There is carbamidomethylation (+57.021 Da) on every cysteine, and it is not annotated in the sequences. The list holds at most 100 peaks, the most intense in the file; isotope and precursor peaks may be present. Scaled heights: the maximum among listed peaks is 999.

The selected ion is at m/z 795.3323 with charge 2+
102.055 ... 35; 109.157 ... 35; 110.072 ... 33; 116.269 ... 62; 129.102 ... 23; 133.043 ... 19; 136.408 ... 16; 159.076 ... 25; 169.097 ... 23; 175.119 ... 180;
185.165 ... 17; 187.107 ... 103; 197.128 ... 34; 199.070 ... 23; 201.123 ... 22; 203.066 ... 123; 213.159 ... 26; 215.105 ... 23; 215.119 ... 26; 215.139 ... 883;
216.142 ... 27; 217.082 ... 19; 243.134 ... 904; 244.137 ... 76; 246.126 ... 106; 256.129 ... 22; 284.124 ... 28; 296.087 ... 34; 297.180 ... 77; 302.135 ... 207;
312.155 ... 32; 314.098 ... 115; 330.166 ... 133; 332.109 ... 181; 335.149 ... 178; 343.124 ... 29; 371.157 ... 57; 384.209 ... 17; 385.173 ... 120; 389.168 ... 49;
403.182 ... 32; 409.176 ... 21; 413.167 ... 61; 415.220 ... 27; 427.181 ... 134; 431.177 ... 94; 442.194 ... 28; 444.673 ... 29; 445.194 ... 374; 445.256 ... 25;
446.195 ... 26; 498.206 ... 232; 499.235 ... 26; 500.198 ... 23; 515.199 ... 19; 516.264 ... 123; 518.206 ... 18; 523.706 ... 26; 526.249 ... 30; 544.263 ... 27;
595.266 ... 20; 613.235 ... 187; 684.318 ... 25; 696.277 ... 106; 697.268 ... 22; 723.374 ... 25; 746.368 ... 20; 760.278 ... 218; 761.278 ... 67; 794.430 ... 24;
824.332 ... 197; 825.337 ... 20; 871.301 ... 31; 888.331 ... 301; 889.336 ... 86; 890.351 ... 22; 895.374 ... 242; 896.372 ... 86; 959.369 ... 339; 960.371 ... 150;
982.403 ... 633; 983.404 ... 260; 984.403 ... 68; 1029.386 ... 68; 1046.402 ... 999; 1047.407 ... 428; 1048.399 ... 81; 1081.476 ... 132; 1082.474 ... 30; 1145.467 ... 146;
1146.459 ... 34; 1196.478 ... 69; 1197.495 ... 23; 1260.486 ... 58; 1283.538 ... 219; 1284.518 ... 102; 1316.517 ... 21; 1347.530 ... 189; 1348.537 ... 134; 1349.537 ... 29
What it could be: {"LESDVSAQM[+15.9949]DYCR": 0.99}
Modified residues: oxidation on M9 | Monoisotopic mass: 1588.6498 Da | Share of listed intensity explained: 87% | Protein match: Fibrinogen beta chain (FGB, A0ABI7Z0Z5) | Location: 252-264 | Taxon: Felis catus | Measured neutral mass: 1588.650 Da | Order not shown by the fragments: L1-E2
Fragment annotation: 1046.40 = y8; 243.13 = b2; 215.14 = a2; 982.40 = y8-CH4SO; 1047.41 = y8 iso1; 445.19 = b4; 959.37 = y7; 888.33 = y6; 983.40 = y8-CH4SO iso1; 895.37 = y7-CH4SO; 498.21 = y3; 1283.54 = y11-CH4SO; 760.28 = y5; 302.14 = int. SDV; 824.33 = y6-CH4SO; 1347.53 = y11; 613.24 = y4; 332.11 = int. ESD; 175.12 = y1; 335.15 = y2; 960.37 = y7 iso1; 1145.47 = y9; 427.18 = b4-H2O; 1348.54 = y11 iso1; 330.17 = b3; 1081.48 = y9-CH4SO; 203.07 = int. SD; 516.26 = a5; 314.10 = int. ESD-H2O; 696.28 = y5-CH4SO; 187.11 = int. VS; 431.18 = int. ESDV; 889.34 = y6 iso1; 896.37 = y7-CH4SO iso1; 244.14 = b2 iso1; 1029.39 = y8-NH3; 984.40 = y8-CH4SO iso2; 761.28 = y5 iso1; 1260.49 = y10; 389.17 = int. SDVS; 102.06 = imm(E); 312.16 = b3-H2O; 871.30 = y6-NH3; 1082.47 = y9-CH4SO iso1; 526.25 = b5-H2O; 444.67 = y6^2; 1349.54 = y11 iso2; 284.12 = int. SDV-H2O; 544.26 = b5; 216.14 = a2 iso1; 446.20 = b4 iso1; 523.71 = y8^2; 159.08 = int. SA; 684.32 = b7-H2O; 199.07 = int. ES-H2O; 215.11 = int. DV; 169.10 = int. VS-H2O; 825.34 = y6-CH4SO iso1; 133.04 = imm(C(cam)); 217.08 = int. ES; 515.20 = y8-NH3^2

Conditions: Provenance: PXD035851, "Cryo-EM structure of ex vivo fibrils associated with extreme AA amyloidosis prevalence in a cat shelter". The sample was obtained from Felis catus. Experimental condition: strain: domestic short hair; material: kidney; health: AA amyloidosis with renal failure; setting: animal shelter. The proteins were cleaved with trypsin. The instrument in this experiment was Q Exactive; ions were fragmented by HCD.